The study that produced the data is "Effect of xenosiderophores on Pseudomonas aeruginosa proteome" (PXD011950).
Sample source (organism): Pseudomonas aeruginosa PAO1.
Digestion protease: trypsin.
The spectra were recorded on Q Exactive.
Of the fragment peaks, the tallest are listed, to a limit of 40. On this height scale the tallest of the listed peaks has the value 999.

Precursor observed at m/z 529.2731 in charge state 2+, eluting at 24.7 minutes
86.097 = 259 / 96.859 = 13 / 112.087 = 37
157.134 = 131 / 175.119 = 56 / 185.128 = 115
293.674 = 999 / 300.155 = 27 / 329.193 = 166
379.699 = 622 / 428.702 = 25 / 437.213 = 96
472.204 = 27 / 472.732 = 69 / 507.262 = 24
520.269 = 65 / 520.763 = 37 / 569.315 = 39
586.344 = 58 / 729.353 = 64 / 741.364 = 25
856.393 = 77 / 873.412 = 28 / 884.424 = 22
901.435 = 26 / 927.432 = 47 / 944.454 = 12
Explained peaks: 175.119 y1 +R, 329.193 y3 +PG, 586.344 y5 +TR, 293.674 y5++, 379.699 y7++ +GD, 873.412 y8 +D, 437.213 y8++, 944.454 y9 +A, 472.732 y9++, 185.128 b2 +LA, 300.155 b3 +D, 472.204 b5 +GD, 729.353 b7 +TR, 569.315 y5-NH3, 741.364 y7-NH3, 856.393 y8-NH3, 428.702 y8-NH3++, 927.432 y9-NH3, 157.134 a2, 520.269 parent-H2O++, 520.763 parent-NH3++, 86.097 imm(L/I), 112.087 imm(R-NH3)
Proposed peptide: LADGDTRPGR, confident
Elemental formula: C42H72N16O16
Calculated monoisotopic mass: 1056.5312 Da
Mass error: +0.4 ppm
Bonds covered: 6 of 9
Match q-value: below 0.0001
Organism: Pseudomonas aeruginosa
Residues the ladder does not order: G4-D5, T6-R7, P8-G9